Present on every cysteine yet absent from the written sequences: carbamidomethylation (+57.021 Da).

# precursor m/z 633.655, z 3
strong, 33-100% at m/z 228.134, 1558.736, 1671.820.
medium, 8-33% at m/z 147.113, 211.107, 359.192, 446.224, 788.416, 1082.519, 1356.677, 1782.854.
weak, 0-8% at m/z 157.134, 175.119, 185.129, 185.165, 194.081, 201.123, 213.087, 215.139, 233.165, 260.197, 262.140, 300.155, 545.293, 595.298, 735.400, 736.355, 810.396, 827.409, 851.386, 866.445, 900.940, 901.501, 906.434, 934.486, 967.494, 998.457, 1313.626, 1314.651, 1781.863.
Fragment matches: [(147.11, "y1"), (201.12, "IS internal"), (211.11, "b2-NH3"), (213.09, "PD internal"), (228.13, "b2"), (262.14, "y2"), (359.19, "y3"), (446.22, "y4"), (545.29, "y5"), (736.36, "y14++"), (788.42, "y8"), (827.41, "y16-H2O++"), (851.39, "b8"), (901.50, "y9"), (998.46, "b9"), (1558.74, "y15"), (1671.82, "y16"), (1781.86, "y17-H2O"), (1782.85, "y17-NH3")]
Likeliest peptide: VQISDTGQFLGSVVSPDK, carrying a sodium ion in place of a proton (+21.982 Da) at an undetermined site
Confidence: 90%
Neutral mass: 1897.943 Da

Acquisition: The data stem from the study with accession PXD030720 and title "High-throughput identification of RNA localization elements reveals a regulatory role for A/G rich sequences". The sample was taken from Mus musculus. Sample details: material: RNA pull-down eluate from differentiated neuronal cell lysate; extract: desthiobiotinylated RNA affinity purification. The digest was prepared with trypsin. Recorded on Q Exactive HF. Processing: isotope clusters collapsed and converted to charge 1; other peaks left as measured.